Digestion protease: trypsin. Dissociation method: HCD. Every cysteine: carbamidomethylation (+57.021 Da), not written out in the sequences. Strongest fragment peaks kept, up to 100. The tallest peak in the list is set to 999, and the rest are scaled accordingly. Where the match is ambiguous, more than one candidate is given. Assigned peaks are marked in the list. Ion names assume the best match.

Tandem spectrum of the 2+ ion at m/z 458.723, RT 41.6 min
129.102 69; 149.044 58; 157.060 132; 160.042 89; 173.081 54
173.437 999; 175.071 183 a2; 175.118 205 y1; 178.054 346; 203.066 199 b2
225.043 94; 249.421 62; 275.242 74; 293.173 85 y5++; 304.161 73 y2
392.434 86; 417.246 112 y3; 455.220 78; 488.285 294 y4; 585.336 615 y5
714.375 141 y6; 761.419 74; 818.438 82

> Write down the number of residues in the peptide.
It contains 8 residues.

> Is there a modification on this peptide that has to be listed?
No reportable modification.

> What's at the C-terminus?
Arginine (R).

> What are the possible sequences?
SDEPAIER (prob. 99%)

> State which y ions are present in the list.
y1, y2, y3, y4, y5 and y6.

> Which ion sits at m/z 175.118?
Ion: y1. m/z: 175.118. Corresponds to the last residue (R), charge 1+.

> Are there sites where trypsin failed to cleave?
No.

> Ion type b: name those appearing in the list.
b2.